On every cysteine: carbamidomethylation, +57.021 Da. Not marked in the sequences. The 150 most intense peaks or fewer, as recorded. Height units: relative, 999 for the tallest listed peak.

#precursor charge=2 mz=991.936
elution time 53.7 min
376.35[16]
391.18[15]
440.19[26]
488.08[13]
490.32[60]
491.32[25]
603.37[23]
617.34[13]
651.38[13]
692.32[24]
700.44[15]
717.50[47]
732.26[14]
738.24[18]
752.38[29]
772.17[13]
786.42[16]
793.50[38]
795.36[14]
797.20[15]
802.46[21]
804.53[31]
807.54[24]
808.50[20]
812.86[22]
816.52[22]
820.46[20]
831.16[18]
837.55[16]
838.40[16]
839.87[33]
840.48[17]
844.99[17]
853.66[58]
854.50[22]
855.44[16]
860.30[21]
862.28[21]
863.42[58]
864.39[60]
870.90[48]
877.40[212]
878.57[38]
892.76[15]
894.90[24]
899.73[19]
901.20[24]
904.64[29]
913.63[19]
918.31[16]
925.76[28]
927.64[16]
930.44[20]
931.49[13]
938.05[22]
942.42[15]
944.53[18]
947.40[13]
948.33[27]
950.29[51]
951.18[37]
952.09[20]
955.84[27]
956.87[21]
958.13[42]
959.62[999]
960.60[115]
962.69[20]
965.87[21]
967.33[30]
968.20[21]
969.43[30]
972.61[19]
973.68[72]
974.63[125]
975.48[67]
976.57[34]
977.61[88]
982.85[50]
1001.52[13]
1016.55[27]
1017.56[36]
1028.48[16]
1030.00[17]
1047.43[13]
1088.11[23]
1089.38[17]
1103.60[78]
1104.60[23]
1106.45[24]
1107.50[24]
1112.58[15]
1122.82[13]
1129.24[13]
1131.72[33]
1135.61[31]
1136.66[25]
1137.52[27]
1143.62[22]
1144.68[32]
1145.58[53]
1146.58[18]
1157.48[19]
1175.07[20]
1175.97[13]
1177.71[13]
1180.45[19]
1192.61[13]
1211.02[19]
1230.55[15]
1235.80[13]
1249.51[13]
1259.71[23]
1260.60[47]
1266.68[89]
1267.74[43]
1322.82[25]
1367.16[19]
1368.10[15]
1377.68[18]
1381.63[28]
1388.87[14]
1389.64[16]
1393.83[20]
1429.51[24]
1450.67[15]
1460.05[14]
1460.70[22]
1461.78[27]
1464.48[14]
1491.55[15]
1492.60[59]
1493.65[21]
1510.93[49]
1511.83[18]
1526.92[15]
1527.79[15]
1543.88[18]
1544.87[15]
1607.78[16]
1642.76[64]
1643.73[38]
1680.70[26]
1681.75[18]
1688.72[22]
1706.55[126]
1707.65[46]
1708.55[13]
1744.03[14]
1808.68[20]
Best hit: NQTEEDYLICNYHQR
Match probability: 0.99
Calculated mass: 1981.8588 Da
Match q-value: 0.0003
Protein match: UDP-N-acetylmuramoylalanine--D-glutamate ligase (murD, A6QG83)
Position in protein: 212-226
Measured neutral mass: 1981.857 Da
Order not fixed by the main ion series: N1-E4, D6-Y7, C10-N11, Y12-H13, Q14-R15
Matched peaks:
603.37 → y4
863.42 → b7-17
877.40 → y6
878.57 → y6 iso1
1103.60 → y8
1104.60 → y8 iso1
1266.68 → b10 or y9
1381.63 → y10
1510.93 → y11
1511.83 → y11 iso1
1680.70 → b13
1681.75 → b13 iso1

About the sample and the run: Organism: Staphylococcus aureus subsp. aureus str. Newman. The proteins underwent trypsin digestion. The fragmentation method was CID. MS2 resolution: low (0.5 m/z tolerance).